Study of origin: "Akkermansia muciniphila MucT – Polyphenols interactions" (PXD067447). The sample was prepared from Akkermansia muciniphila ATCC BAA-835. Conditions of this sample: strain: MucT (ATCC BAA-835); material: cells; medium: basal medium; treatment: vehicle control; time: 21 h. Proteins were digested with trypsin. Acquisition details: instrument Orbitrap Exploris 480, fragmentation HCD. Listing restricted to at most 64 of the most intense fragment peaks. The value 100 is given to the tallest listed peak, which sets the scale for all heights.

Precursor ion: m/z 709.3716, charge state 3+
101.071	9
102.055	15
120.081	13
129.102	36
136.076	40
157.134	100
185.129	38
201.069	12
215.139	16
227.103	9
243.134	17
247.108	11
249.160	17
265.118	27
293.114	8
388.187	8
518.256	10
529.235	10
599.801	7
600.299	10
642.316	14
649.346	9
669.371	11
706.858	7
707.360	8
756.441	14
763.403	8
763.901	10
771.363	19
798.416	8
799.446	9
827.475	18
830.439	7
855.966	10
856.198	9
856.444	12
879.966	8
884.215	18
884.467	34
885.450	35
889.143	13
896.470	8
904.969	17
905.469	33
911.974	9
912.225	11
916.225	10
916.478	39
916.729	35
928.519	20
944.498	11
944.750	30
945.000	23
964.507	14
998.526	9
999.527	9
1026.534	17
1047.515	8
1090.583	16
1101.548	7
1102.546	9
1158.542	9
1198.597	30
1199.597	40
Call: LRITGSQATPCISEFSLFR (0.90)
Molecular formula: C94H152N26O28S | Calculated monoisotopic mass: 2125.0990 Da | Error: -2.8 ppm | Cleavages seen: 8 of 18 | Protein: alpha-L-fucosidase (Amuc_0392, B2UNB9) | Location: 478-496 | Stretches of unproven order: L1-Q7, F15-R19
Fragment assignments:
ion	m/z
y10 13C	1199.597
y7	885.450
y10	1198.597
b9	928.519
b8	827.475
E immonium	102.055
b7	756.441
F immonium	120.081
y5	669.371
y10++ 13C	600.299
y9 13C	1102.546
Q immonium	101.071
y8 13C	999.527
y8	998.526
y6	798.416
y10++	599.801
y9	1101.548